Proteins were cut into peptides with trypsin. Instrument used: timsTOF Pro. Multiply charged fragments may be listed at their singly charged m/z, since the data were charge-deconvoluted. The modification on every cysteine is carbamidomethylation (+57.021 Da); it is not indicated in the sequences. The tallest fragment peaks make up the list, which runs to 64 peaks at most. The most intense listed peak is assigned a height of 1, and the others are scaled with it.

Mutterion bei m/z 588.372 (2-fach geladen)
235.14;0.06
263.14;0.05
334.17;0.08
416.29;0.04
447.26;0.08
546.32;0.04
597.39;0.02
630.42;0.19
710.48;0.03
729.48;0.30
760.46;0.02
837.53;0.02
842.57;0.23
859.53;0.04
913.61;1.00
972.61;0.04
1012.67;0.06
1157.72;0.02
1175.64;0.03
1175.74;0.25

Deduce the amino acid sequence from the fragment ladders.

With a charge of 2+, the precursor at m/z 588.372 amounts to 1174.729 Da as a neutral molecule.

The y-ion series, read from the C-terminus, with a start of 19.018 (water plus a proton):
y? 416.29: +397.27 = an unread stretch
y? 630.42: +214.13 = tentatively L/I + T, order unknown
y? 729.48: +99.06 = V
y? 842.57: +113.09 = L/I
y? 913.61: +71.04 = A
y? 1012.67: +99.06 = V
Remainder from the last y ion to MH+: 163.07 = Y

b-ion ladder, read starting at the N-terminus, from a single proton (1.007):
b2 263.14: +262.13 = tentatively V + Y, order unknown
b3 334.17: +71.03 = A
b4 447.26: +113.09 = L/I
b5 546.32: +99.06 = V
b? 760.46: +214.14 = tentatively L/I + T, order unknown
b? 859.53: +99.07 = V
b? 972.61: +113.08 = L/I
Subtract the last b ion from the whole peptide (MH+, less water): 185.12 = tentatively G + K, order unknown

That gives YVALV[214.14]VL[185.12]; these steps do not settle the rest. Read L as L or I.

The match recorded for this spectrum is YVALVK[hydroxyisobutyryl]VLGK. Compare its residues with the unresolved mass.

214.14 Da is K[hydroxyisobutyryl], whose residues add up to 214.132.
185.12 Da is GK, whose residues add up to 185.116.
The whole peptide comes to 1174.733 Da, against 1174.729 measured.

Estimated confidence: 0.90
What each peak is:
  416.29 y4
  630.42 y5 +K[hydroxyisobutyryl]
  729.48 y6 +V
  842.57 y7 +L
  913.61 y8 +A
  1012.67 y9 +V
  263.14 b2 +YV
  334.17 b3 +A
  447.26 b4 +L
  546.32 b5 +V
  760.46 b6 +K[hydroxyisobutyryl]
  859.53 b7 +V
  972.61 b8 +L
  235.14 a2
  1175.74 precursor